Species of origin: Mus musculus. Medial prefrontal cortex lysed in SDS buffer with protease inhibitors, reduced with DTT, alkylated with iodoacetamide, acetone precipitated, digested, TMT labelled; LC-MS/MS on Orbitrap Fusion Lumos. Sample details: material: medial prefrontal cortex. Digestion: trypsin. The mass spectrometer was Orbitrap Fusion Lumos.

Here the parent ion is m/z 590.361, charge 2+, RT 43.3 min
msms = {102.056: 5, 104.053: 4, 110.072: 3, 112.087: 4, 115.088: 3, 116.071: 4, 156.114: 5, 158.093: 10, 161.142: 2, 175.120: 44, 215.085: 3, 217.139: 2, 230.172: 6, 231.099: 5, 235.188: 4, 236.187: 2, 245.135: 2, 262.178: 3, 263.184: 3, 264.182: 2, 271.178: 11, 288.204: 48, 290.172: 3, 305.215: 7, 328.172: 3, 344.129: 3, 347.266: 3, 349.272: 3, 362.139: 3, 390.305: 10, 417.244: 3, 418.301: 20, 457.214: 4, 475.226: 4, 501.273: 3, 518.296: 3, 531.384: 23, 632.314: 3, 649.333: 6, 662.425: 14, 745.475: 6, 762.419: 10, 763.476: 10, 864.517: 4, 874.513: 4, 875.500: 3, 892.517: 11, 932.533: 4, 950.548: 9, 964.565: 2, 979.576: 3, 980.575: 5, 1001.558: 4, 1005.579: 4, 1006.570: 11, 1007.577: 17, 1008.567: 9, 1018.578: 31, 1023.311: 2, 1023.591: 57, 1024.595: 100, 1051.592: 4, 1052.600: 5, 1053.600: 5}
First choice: (tmtpro)-ILMTELR - 0.99
Elemental formula: C46[13C]7H95N11[15N]2O14S
Explained intensity: 45%
Cleavages seen: 6 of 6
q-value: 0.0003
Protein: DmX-like protein 2 (Dmxl2, Q8BPN8)
Organism: Mus musculus
Observed mass: 1178.707 Da
Order not fixed by the main ion series: none
Ion assignments: 102.056 [immonium E], 104.053 [immonium M], 112.087 [immonium R-NH3], 158.093 [y1-NH3], 175.120 [y1], 217.139 [internal LM-CO], 231.099 [internal TE], 245.135 [internal LM], 271.178 [y2-NH3], 288.204 [y2], 305.215 [whole tag], 344.129 [internal MTE-H2O], 362.139 [internal MTE], 390.305 [a1], 417.244 [y3], 418.301 [b1], 475.226 [internal LMTE], 501.273 [y4-NH3], 518.296 [y4], 531.384 [b2], 632.314 [y5-NH3], 649.333 [y5], 662.425 [b3], 762.419 [y6], 763.476 [b4], 864.517 [a5], 874.513 [b5-H2O], 892.517 [b5]